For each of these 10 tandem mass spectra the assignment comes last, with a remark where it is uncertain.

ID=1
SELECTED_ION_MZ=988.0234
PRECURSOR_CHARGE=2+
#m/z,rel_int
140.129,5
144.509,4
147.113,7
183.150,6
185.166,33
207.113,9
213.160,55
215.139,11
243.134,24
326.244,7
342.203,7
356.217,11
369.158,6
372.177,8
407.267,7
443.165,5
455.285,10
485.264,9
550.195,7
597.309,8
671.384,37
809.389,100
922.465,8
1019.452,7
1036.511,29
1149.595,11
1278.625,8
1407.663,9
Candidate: LVIELEELNLPDSCFLK (firm, 99%)
Residues the ladder does not order: L1-V2, P11-D12, S13-C14, F15-L16
Peak assignments:
mz,ion
147.113,y1
407.267,y3
597.309,y5
809.389,y7
922.465,y8
1036.511,y9
1149.595,y10
1278.625,y11
1407.663,y12
213.160,b2
326.244,b3
455.285,b4
185.166,a2
215.139,int. IE-CO
243.134,int. IE
342.203,int. VIE
356.217,int. IEL
372.177,int. ELE
485.264,int. IELE
550.195,int. PDSCF

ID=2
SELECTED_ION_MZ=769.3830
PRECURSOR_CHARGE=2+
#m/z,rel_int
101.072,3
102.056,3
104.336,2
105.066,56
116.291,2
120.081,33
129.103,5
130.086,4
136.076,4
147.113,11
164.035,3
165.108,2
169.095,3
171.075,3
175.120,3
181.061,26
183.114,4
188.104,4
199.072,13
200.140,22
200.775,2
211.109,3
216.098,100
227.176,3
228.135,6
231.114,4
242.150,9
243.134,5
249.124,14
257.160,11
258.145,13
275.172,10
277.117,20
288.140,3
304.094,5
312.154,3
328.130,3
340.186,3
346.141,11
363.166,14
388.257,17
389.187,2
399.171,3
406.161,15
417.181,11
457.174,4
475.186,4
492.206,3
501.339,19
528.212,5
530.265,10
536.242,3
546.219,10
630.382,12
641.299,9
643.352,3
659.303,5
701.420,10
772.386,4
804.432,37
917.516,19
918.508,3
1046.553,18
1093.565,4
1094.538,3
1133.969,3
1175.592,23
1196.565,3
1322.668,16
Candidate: SQFEELCAELLQK (firm, 99%)
Residues the ladder does not order: S1-Q2
Peak assignments:
mz,ion
147.113,y1
275.172,y2
388.257,y3
501.339,y4
630.382,y5
701.420,y6
804.432,y7
917.516,y8
1046.553,y9
1175.592,y10
1322.668,y11
216.098,b2
363.166,b3
492.206,b4
129.103,y1-H2O
130.086,y1-NH3
257.160,y2-H2O
258.145,y2-NH3
199.072,b2-NH3
346.141,b3-NH3
475.186,b4-NH3
188.104,a2
227.176,int. LL
242.150,int. LQ
243.134,int. EL
249.124,int. FE-CO
277.117,int. FE
288.140,int. LCA
304.094,int. CAE
406.161,int. FEE
417.181,int. ELCA
101.072,Imm-Q
102.056,Imm-E
120.081,Imm-F

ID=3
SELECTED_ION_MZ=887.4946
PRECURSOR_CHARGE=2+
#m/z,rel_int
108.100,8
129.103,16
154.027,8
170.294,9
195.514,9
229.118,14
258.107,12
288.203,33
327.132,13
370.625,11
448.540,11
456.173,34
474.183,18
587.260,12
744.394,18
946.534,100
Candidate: (carb)-DVSELLKPLGLYDLR (tentative, 40%)
Peak assignments:
mz,ion
288.203,y2
946.534,y8
258.107,b2
474.183,b4
587.260,b5
327.132,b3-H2O
456.173,b4-H2O
229.118,int. DL

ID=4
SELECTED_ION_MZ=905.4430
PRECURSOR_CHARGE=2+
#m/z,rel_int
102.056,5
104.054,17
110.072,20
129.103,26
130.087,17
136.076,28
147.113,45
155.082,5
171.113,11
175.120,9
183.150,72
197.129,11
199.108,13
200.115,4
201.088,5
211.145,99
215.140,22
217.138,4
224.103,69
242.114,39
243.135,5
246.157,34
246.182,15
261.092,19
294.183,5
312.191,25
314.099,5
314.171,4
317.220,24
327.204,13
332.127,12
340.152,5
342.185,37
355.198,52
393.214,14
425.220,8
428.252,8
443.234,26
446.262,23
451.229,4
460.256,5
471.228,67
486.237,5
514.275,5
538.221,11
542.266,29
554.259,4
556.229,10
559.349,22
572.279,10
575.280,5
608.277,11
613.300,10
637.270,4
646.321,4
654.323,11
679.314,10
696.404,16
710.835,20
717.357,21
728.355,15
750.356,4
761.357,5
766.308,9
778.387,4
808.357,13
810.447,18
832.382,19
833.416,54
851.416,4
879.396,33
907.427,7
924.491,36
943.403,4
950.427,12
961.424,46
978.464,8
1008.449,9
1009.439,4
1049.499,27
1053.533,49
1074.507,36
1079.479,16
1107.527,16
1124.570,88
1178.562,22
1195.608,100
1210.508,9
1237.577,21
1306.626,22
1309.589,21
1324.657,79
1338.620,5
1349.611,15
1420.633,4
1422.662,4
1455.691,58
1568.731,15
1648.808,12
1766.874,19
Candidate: (carb)-TPLMEAAENNHLEAVK (good, 90%)
Residues the ladder does not order: none
Peak assignments:
mz,ion
147.113,y1
246.182,y2
317.220,y3
446.262,y4
559.349,y5
696.404,y6
810.447,y7
924.491,y8
1053.533,y9
1124.570,y10
1195.608,y11
1324.657,y12
1455.691,y13
728.355,y13(2+)
833.416,y15(2+)
242.114,b2
355.198,b3
486.237,b4
129.103,y1-H2O
130.087,y1-NH3
428.252,y4-H2O
1306.626,y12-H2O
654.323,y12-NH3(2+)
1648.808,y15-NH3
224.103,b2-H2O
327.204,a3
171.113,int. AV
183.150,int. PL-CO
201.088,int. EA
211.145,int. PL
215.140,int. LE-CO
243.135,int. LE
261.092,int. ME
314.171,int. LEA
332.127,int. MEA
342.185,int. PLM
451.229,int. HLEA
471.228,int. PLME
542.266,int. PLMEA
613.300,int. PLMEAA
102.056,Imm-E
104.054,Imm-M
110.072,Imm-H

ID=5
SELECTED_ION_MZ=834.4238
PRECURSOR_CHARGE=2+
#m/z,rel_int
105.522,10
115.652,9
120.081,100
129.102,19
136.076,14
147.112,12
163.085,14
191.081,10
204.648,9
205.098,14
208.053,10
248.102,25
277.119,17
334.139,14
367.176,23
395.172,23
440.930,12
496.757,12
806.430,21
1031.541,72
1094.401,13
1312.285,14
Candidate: (carb)-FGFELPQGPLGTSFK (tentative, 40%)
Peak assignments:
mz,ion
147.112,y1
806.430,y8
1031.541,y10
191.081,b1
248.102,b2
395.172,b3
129.102,y1-H2O
163.085,a1
367.176,a3
205.098,int. GF
277.119,int. FE
334.139,int. GFE
120.081,Imm-F

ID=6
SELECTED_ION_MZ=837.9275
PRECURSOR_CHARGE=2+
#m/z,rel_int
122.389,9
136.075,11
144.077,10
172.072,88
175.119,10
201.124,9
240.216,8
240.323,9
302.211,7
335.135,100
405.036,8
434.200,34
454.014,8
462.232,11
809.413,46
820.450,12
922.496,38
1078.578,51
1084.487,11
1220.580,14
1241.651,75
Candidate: (carb)-QYVYGVLFSLAESR (good, 90%)
Residues the ladder does not order: G5-V6, F8-L10, A11-S13
Peak assignments:
mz,ion
175.119,y1
462.232,y4
809.413,y7
922.496,y8
1078.578,y10
1241.651,y11
172.072,b1
335.135,b2
434.200,b3
144.077,a1
201.124,int. SL
136.075,Imm-Y

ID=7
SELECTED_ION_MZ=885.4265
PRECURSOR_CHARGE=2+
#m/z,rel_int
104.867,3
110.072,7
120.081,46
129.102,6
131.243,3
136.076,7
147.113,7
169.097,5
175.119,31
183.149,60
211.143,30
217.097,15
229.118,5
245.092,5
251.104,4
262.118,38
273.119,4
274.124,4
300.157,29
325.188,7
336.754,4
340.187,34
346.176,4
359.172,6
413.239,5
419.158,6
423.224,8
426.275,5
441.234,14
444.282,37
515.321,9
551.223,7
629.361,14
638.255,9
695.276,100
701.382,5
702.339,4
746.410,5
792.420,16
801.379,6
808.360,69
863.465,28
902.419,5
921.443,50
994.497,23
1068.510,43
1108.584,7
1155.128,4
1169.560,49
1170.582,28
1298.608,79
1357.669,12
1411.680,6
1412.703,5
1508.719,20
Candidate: FNPIETFLLGSCASDR (firm, 99%)
Residues the ladder does not order: F1-N2, C12-D15
Peak assignments:
mz,ion
175.119,y1
551.223,y5
638.255,y6
695.276,y7
808.360,y8
921.443,y9
1068.510,y10
1169.560,y11
1298.608,y12
1411.680,y13
262.118,b2
359.172,b3
702.339,b6
273.119,y2-NH3
245.092,b2-NH3
183.149,int. PI-CO
211.143,int. PI
325.188,int. NPI
340.187,int. PIE
441.234,int. PIET
701.382,int. PIETFL
120.081,Imm-F

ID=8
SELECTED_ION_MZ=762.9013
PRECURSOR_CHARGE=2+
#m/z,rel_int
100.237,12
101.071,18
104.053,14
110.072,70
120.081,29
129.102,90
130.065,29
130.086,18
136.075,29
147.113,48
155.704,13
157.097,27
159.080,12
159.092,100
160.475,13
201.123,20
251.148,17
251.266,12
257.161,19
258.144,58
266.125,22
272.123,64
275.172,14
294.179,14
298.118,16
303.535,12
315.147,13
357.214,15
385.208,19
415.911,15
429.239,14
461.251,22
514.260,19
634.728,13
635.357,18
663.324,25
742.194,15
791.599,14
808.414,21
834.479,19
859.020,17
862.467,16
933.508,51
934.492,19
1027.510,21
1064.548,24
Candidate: (carb)-LDILHQVAMWQK (good, 85%)
Residues the ladder does not order: Q6-V7
Peak assignments:
mz,ion
147.113,y1
275.172,y2
461.251,y3
663.324,y5
1027.510,y8
514.260,y8(2+)
157.097,b1
272.123,b2
385.208,b3
635.357,b5
862.467,b7
933.508,b8
1064.548,b9
130.086,y1-NH3
257.161,y2-H2O
258.144,y2-NH3
129.102,a1
357.214,a3
834.479,a7
251.148,int. LH
266.125,int. HQ
315.147,int. WQ
101.071,Imm-Q
104.053,Imm-M
110.072,Imm-H
159.092,Imm-W

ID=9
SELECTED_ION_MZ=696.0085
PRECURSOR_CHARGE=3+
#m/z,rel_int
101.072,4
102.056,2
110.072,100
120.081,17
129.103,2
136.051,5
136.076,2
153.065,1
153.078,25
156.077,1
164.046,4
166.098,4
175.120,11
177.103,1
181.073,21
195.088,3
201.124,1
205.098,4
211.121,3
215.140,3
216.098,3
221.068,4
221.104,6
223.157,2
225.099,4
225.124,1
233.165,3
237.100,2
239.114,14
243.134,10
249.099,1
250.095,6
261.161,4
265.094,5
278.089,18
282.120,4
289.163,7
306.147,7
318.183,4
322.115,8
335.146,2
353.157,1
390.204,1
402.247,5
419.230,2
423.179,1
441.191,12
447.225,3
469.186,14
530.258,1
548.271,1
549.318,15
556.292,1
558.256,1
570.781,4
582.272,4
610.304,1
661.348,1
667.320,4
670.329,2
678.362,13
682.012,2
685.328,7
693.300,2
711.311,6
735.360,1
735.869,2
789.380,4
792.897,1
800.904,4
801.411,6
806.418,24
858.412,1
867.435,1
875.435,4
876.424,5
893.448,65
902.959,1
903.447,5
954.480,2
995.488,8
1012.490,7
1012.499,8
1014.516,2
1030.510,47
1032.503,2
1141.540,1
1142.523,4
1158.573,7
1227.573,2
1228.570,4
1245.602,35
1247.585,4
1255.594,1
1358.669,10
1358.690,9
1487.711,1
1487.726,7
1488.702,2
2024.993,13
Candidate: (carb)-HTGFLEISQHSQEFINR (good, 90%)
Residues the ladder does not order: G3-F4
Peak assignments:
mz,ion
175.120,y1
289.163,y2
402.247,y3
549.318,y4
678.362,y5
806.418,y6
893.448,y7
447.225,y7(2+)
1030.510,y8
1158.573,y9
1245.602,y10
1358.690,y11
1487.726,y12
800.904,y13(2+)
902.959,y15(2+)
181.073,b1
282.120,b2
875.435,y7-H2O
876.424,y7-NH3
1012.499,y8-H2O
1141.540,y9-NH3
570.781,y9-H2O(2+)
1228.570,y10-NH3
735.360,y12-H2O(2+)
153.078,a1
177.103,int. GF-CO
201.124,int. IS
205.098,int. GF
215.140,int. LE-CO
216.098,int. SQ
225.099,int. HS
225.124,int. LE-H2O
233.165,int. FL-CO
243.134,int. LE
261.161,int. FL
306.147,int. TGF
318.183,int. GFL
335.146,int. SQH-H2O
353.157,int. SQH
390.204,int. FLE
419.230,int. TGFL
101.072,Imm-Q
102.056,Imm-E
110.072,Imm-H
120.081,Imm-F
801.411,y13(2+) 13C

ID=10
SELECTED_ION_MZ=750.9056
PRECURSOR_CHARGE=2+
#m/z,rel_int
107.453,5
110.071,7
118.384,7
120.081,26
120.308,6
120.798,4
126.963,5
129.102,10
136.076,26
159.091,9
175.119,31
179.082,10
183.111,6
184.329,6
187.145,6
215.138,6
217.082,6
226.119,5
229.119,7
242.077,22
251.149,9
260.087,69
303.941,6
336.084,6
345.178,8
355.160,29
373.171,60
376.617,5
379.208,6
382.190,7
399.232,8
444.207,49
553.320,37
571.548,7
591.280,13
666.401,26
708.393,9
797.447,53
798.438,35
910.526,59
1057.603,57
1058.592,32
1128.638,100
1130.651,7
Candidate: (carb)-DTLAFLMIHLQR (good, 85%)
Residues the ladder does not order: D1-T2, H9-Q11
Peak assignments:
mz,ion
175.119,y1
553.320,y4
666.401,y5
797.447,y6
399.232,y6(2+)
910.526,y7
1057.603,y8
1128.638,y9
260.087,b2
373.171,b3
444.207,b4
591.280,b5
242.077,b2-H2O
355.160,b3-H2O
345.178,a3
187.145,int. TL-CO
215.138,int. TL
251.149,int. IH
379.208,int. HLQ
382.190,int. MIH
110.071,Imm-H
120.081,Imm-F

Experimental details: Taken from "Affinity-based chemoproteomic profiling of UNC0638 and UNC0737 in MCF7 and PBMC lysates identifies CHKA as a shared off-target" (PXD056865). Origin (species): Homo sapiens. The proteins underwent trypsin digestion. The mass spectrometer was Q Exactive. Charge deconvolution was applied to those fragments whose charge was readable.